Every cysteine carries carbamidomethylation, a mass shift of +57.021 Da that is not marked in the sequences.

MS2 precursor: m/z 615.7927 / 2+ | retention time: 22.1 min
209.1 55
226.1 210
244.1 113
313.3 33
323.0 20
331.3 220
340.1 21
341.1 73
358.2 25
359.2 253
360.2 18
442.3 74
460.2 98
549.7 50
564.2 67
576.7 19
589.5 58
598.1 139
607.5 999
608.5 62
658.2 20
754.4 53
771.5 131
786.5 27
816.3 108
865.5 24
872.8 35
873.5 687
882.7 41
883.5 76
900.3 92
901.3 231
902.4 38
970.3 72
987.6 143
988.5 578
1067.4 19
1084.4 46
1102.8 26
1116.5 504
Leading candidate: DKNGPCVEPSK [99%]
Mods: only the fixed ones; Elemental formula: C50H83N15O19S; Calculated mass: 1229.5710 Da; Error: -0.2 ppm; Share of listed intensity explained: 40%; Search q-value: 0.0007; Protein: Papilin (X975_21234, A0A8X6QDY1); Protein positions: 70-80
Annotation: 226.1: b2-H2O | 244.1: b2 | 313.3: y3-H2O | 331.3: y3 | 340.1: b3-H2O | 341.1: b3-NH3 | 358.2: b3 | 442.3: y4-H2O | 460.2: y4 | 754.4: b7-NH3 | 771.5: b7 | 816.3: y7 | 873.5: y8 | 883.5: b8-NH3 | 900.3: b8 | 987.6: y9 | 1084.4: b10

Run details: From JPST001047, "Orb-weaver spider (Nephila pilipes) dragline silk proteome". This sample is of Nephila pilipes origin. Recorded for this sample: material: dragline silk. Digestion: trypsin. MS instrument: LTQ Orbitrap. Fragment tolerance: 0.5 m/z.